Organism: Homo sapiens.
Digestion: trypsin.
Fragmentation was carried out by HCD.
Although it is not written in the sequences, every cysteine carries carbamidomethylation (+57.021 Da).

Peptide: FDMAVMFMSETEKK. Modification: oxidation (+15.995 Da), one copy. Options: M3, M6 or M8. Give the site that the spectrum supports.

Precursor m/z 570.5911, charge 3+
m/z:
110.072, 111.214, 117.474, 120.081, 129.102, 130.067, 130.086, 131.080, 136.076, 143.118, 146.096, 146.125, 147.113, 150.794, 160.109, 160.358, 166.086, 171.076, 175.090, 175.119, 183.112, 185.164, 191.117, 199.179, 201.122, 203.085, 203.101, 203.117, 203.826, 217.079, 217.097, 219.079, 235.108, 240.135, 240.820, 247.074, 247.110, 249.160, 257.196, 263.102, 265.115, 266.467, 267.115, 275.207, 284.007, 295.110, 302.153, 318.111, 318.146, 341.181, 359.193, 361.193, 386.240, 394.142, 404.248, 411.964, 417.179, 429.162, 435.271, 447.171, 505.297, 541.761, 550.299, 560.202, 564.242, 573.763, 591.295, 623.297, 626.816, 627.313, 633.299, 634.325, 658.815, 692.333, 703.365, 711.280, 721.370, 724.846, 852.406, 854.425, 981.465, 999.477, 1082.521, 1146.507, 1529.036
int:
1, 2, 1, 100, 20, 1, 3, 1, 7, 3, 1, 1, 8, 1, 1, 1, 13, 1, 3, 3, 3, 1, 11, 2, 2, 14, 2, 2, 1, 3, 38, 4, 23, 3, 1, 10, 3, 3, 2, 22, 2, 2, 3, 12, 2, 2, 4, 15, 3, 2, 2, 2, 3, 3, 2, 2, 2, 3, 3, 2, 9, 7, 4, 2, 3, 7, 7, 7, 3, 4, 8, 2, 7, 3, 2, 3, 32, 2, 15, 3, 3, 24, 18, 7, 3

M6 accounts for b6 at 711.280, y7 at 852.406 and y8 at 999.477, which M8 cannot do. The modification must be on M6, not on M3, to fit y9++ at 573.763, y10++ at 623.297 and y11++ at 658.815. Answer: M6 (FDMAVM[+15.9949]FMSETEKK).

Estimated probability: 99%
Peak annotations: imm. F (120.08) | y1-H2O (129.10) | y1-NH3 (130.09) | y1 (147.11) | MA-CO internal (175.09) | MA internal (203.09) | MS internal (219.08) | a2 (235.11) | DM internal (247.07) | VM[+15.9949] internal (247.11) | y2-H2O (257.20) | b2 (263.10) | M[+15.9949]F-CO internal (267.12) | y2 (275.21) | M[+15.9949]F internal (295.11) | MAV internal (302.15) | DMA internal (318.11) | AVM[+15.9949] internal (318.15) | TEK-H2O internal (341.18) | TEK internal (359.19) | y6++ (361.19) | y3-H2O (386.24) | b3 (394.14) | y3 (404.25) | DMAV internal (417.18) | b4-H2O (447.17) | y4 (505.30) | y9-CH4SO++ (541.76) | b5 (564.24) | y9++ (573.76) | y10-CH4SO++ (591.30) | y10++ (623.30) | y11-CH4SO++ (626.82) | y11-CH4SO++ M+1 (627.31) | y11++ (658.82) | y6-H2O (703.37) | b6 (711.28) | y6 (721.37) | y7 (852.41) | y8-H2O (981.47) | y8 (999.48) | y9-CH4SO (1082.52) | y9 (1146.51)